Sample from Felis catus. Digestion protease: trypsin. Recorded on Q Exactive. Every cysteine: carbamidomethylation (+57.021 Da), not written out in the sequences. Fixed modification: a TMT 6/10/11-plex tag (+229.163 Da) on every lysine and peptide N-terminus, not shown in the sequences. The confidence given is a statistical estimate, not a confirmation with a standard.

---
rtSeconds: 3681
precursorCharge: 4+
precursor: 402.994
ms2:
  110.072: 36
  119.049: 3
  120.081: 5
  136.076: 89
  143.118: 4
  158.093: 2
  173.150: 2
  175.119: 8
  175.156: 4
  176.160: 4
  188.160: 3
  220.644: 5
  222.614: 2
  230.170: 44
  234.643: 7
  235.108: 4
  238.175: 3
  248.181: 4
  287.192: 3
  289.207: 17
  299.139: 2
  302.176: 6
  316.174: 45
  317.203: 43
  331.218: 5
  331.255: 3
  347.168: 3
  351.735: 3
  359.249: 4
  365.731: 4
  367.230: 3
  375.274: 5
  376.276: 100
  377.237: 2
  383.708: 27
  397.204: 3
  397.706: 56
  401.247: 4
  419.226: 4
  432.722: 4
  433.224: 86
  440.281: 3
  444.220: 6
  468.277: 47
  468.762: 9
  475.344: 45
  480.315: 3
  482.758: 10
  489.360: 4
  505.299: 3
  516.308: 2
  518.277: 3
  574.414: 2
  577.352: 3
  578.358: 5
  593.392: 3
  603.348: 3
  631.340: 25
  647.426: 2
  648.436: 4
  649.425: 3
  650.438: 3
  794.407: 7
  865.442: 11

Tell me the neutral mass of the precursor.
In daltons, 1607.947, from (m/z − 1.00728) × 4.

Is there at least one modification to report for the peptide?
No.

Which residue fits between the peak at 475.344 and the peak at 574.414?
The two peaks differ by 99.070; this matches valine (V), residue mass 99.068.

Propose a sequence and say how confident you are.
THYYAVAVVK - 99%

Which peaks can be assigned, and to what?
376.28 y1, 475.34 y2, 238.18 y2++, 574.41 y3, 331.22 b1, 468.28 b2, 234.64 b2++, 631.34 b3, 316.17 b3++, 794.41 b4, 397.71 b4++, 865.44 b5, 433.22 b5++, 482.76 b6++, 518.28 b7++, 359.25 y1-NH3, 440.28 a2, 603.35 a3, 235.11 int. YA, 110.07 immonium H, 136.08 immonium Y, 230.17 cleaved tag